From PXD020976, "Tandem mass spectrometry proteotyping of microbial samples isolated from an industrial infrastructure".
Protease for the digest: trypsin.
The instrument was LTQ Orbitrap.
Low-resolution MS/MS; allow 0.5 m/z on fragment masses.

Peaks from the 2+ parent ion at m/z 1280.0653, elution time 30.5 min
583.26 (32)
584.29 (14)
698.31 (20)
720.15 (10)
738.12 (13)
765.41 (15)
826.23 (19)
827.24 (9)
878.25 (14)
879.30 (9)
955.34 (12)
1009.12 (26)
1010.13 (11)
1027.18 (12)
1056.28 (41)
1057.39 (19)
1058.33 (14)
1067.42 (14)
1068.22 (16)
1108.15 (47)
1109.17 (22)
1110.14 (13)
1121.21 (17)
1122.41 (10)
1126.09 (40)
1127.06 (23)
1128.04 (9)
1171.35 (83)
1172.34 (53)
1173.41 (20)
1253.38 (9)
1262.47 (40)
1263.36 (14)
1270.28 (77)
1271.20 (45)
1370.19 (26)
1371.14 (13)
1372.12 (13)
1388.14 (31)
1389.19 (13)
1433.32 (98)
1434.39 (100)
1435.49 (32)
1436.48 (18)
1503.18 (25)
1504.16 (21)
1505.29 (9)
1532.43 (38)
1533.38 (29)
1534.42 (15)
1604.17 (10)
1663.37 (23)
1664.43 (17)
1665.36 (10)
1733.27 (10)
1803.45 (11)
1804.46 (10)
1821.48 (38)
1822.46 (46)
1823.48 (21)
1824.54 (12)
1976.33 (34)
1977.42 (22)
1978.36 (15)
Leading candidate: YGMSDALGTMVYVDTEQDGFFGR
Certainty: 99%
Modified residues: none
Formula: C112H163N27O38S2
Calculated mass: 2558.1094 Da
Precursor error: +2.6 ppm
Intensity explained: 75%
Backbone bonds with an ion: 10 of 22
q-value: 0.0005
Measured neutral mass: 2558.116 Da
Order taken from the database: Y1-L7, G8-T9, Q17-D18, G19-R23
Peak annotations: 583.26: y5, 584.29: y5 13C, 720.15: b7-H2O, 738.12: b7, 826.23: y7, 827.24: y7 13C, 878.25: b9-H2O, 879.30: b9-H2O 13C, 955.34: y8, 1009.12: b10-H2O, 1010.13: b10-H2O 13C, 1027.18: b10, 1056.28: y9, 1057.39: y9 13C, 1108.15: b11-H2O, 1109.17: b11-H2O 13C, 1126.09: b11, 1127.06: b11 13C, 1171.35: y10, 1172.34: y10 13C, 1270.28: y11, 1370.19: b13-H2O, 1371.14: b13-H2O 13C, 1388.14: b13, 1389.19: b13 13C, 1433.32: y12, 1434.39: y12 13C, 1503.18: b14, 1504.16: b14 13C, 1532.43: y13, 1533.38: y13 13C, 1663.37: y14, 1664.43: y14 13C, 1733.27: b16, 1803.45: y16-H2O, 1804.46: y16-H2O 13C, 1821.48: y16, 1822.46: y16 13C, 1976.33: b18, 1977.42: b18 13C